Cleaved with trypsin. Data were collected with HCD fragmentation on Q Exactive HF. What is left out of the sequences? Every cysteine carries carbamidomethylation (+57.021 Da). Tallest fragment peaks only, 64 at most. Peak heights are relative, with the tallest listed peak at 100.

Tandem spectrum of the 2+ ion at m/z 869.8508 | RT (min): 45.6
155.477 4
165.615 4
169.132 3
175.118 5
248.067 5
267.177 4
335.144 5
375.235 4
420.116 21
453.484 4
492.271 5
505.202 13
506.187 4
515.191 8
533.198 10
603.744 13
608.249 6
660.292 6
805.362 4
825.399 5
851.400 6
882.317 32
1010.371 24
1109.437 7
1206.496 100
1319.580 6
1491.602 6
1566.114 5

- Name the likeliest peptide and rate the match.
  SCGDLPVQGGCGSECR
Conf.: firm

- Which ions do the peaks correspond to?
  175.118 -> y1 | 335.144 -> y2 | 608.249 -> y5 | 882.317 -> y8 | 1010.371 -> y9 | 1109.437 -> y10 | 1206.496 -> y11 | 603.744 -> y11++ | 1319.580 -> y12 | 660.292 -> y12++ | 1491.602 -> y14 | 248.067 -> b2 | 420.116 -> b4 | 533.198 -> b5 | 515.191 -> b5-H2O | 505.202 -> a5